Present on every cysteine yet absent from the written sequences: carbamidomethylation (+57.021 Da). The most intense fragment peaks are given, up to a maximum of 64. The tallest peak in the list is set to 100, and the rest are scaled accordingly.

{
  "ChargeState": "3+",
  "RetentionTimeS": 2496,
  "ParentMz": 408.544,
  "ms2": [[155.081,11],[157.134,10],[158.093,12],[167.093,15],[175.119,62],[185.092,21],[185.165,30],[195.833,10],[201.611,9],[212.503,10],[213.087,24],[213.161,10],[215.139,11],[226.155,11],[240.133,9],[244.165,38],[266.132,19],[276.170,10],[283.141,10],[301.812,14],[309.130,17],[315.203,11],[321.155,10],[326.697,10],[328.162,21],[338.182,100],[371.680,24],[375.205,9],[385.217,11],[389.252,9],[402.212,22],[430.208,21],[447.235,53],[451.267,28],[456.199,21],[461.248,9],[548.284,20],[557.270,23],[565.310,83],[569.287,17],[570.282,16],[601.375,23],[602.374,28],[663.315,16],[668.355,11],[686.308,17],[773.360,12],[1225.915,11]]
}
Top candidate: FKGNPDNIYR [near certain]
Chemical formula: C55H82N16O16
Share of listed intensity explained: 47%
Backbone bonds with an ion: 6 of 9
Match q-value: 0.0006
Source protein: Anthranilate synthase component 1 (trpE, O66849)
Order not shown by the fragments: F1-K2, G3-N4, P5-D6
Matched peaks:
158.093,y1-NH3
175.119,y1
185.092,internal PD-CO
213.087,internal PD
276.170,b2
321.155,y2-NH3
338.182,y2
430.208,b4-NH3
447.235,b4
451.267,y3
548.284,y4-NH3
565.310,y4
663.315,y5-NH3
773.360,b7

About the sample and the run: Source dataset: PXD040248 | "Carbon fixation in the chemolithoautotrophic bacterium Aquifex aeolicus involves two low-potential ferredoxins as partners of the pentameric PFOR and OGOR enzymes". The sample was taken from Aquifex aeolicus. Sample conditions: strain: VF5; material: cells; medium: SME mineral medium with H2/CO2 and thiosulfate; time: late exponential phase; extract: soluble fraction. Peptides were generated by digestion with trypsin. Recorded with HCD fragmentation (instrument: Q Exactive).